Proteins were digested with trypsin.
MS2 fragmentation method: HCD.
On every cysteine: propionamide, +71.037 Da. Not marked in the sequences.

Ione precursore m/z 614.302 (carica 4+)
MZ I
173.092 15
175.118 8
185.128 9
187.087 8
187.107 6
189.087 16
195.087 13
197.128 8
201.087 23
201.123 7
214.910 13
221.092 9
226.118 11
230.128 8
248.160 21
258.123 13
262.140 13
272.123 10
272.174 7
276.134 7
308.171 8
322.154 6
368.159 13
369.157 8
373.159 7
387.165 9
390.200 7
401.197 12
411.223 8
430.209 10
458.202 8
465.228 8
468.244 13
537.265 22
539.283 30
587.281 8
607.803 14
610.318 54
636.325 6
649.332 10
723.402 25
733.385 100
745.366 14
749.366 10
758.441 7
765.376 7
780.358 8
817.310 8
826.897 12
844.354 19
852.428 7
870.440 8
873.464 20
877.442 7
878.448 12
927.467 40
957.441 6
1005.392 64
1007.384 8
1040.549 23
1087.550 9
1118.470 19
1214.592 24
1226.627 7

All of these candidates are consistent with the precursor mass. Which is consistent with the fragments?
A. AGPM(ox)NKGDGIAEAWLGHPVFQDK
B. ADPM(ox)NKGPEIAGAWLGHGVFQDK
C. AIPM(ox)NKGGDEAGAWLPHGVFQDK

Best fit: A
Matched b and y fragment ions: 15 for A, 4 for B and 9 for C.

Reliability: 99%
Identified fragments:
187.087 y3-NH3++
226.118 b3
262.140 y2
272.123 int AEA
308.171 int LGH
369.157 int EAW-H2O
373.159 b4
387.165 int EAW
390.200 y3
458.202 int AEAW
537.265 y4
587.281 int PVFQD
636.325 y5
649.332 y11++
733.385 y6
749.366 y13++
780.358 b9-CH4SO
844.354 b9
852.428 y7-H2O
870.440 y7
927.467 y8
957.441 b10
1040.549 y9
1226.627 y10